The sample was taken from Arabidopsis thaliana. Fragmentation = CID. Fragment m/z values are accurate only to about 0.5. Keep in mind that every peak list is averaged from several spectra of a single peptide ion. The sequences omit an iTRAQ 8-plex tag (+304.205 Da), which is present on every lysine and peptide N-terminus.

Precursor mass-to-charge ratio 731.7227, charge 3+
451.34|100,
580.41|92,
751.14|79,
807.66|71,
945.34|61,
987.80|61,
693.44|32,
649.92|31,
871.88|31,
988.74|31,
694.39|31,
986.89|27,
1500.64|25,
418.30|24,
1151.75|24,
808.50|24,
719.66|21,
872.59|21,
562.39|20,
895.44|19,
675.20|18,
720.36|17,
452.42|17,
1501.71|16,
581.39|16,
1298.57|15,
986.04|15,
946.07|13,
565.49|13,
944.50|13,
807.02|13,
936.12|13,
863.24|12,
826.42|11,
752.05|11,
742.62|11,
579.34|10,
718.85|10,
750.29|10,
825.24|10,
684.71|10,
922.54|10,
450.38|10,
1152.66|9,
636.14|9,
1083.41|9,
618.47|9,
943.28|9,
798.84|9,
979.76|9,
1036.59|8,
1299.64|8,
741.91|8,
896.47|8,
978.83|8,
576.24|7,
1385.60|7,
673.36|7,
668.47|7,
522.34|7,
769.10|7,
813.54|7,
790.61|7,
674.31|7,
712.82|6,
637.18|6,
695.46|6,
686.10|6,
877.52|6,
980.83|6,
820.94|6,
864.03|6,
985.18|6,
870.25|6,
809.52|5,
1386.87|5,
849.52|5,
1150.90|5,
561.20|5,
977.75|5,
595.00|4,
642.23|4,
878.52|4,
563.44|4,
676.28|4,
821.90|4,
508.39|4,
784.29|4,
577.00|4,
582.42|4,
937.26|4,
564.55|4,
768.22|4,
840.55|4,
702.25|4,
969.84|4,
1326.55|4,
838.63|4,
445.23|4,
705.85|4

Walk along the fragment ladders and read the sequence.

The precursor ion (m/z 731.7227, charge 3+) has a neutral mass of 2192.146 Da.

y ladder (C-terminus first), start = water + proton (19.018):
y1 451.34: +432.32 = K(+304.21)
y2 580.41: +129.07 = E
y3 693.44: +113.03 = L/I
y4 808.50: +115.06 = D
y5 895.44: +86.94 = S
How far from the last y ion to MH+? 1297.71 = a stretch of undetermined residues

Beginning at a proton (1.007), read the b ions from the N-terminus:
b1 418.30: +417.29 = L/I with the terminal +304.21
b2 565.49: +147.19 = F
b? 922.54: +357.05 = a stretch of undetermined residues
b? 1036.59: +114.05 = N
b? 1298.57: +261.98 = a gap, perhaps D + F, or D + M(+15.99), or M + M, or V + Y
b? 1385.60: +87.03 = S
b? 1500.64: +115.04 = D
Whole peptide (MH+, less water) minus the last b ion: 674.50 = a stretch of undetermined residues

The steps fix LF[gap 357.05]N[gap 261.98]SDLEK, where a mass stands for residues that they leave open. Any L could be I.

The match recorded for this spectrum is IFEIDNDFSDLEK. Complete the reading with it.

357.05 Da is EID, whose residues add up to 357.154.
261.98 Da is DF, whose residues add up to 262.095.
The whole peptide comes to 2192.146 Da, against 2192.146 measured.

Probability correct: 99%
Fragment annotation:
mz,ion
451.34,y1+
580.41,y2+
693.44,y3+
808.50,y4+
895.44,y5+
579.34,y7++
750.29,y10++
418.30,b1+
565.49,b2+
922.54,b5+
1036.59,b6+
1298.57,b8+
649.92,b8++
1385.60,b9+
1500.64,b10+
751.14,b10++
807.66,b11++
871.88,b12++
562.39,y2-H2O+
877.52,y5-H2O+
452.42,y1+ iso1
581.39,y2+ iso1
809.52,y4+ iso1
896.47,y5+ iso1
1299.64,b8+ iso1
1501.71,b10+ iso1